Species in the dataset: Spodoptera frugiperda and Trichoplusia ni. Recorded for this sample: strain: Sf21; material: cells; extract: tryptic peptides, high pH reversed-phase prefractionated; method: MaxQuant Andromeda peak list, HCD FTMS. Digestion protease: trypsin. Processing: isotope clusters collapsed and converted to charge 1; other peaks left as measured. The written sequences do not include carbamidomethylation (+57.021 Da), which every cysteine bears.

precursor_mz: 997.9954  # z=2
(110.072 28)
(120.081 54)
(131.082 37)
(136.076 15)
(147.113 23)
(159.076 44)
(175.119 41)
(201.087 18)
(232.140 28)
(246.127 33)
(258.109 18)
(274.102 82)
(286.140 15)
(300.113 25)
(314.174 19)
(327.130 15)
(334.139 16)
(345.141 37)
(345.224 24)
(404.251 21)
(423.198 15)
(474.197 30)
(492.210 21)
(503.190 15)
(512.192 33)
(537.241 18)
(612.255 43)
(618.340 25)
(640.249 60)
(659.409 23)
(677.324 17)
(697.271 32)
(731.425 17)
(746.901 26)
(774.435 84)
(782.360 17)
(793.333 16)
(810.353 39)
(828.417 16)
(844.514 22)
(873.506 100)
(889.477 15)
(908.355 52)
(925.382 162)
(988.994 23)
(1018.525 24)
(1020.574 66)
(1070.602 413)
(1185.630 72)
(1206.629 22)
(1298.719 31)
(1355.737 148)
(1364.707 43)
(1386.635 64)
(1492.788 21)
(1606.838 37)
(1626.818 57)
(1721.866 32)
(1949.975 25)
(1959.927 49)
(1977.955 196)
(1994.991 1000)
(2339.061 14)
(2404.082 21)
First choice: CIDNHGLDPELLCILGR, probability 0.99
Mods: only the fixed ones | Chemical formula: C84H139N25O27S2 | Calculated mass: 1993.9714 Da | Error: +2.4 ppm | Precursor neutral mass: 1993.976 Da
Identified fragments:
* 175.119 = y1 +R
* 232.140 = y2 +G
* 345.224 = y3 +L
* 618.340 = y5 +CI
* 731.425 = y6 +L
* 844.514 = y7 +L
* 1070.602 = y9 +PE
* 1185.630 = y10 +D
* 1298.719 = y11 +L
* 1355.737 = y12 +G
* 1492.788 = y13 +H
* 746.901 = y13(2+)
* 1606.838 = y14 +N
* 1721.866 = y15 +D
* 503.190 = b4
* 640.249 = b5 +H
* 697.271 = b6 +G
* 810.353 = b7 +L
* 925.382 = b8 +D
* 793.333 = b7-NH3
* 908.355 = b8-NH3
* 246.127 = a2
* 612.255 = a5
* 782.360 = a7
* 988.994 = p-H2O(2+)
* 1994.991 = p
* 286.140 = GLD internal
* 423.198 = HGLD internal
* 110.072 = immonium H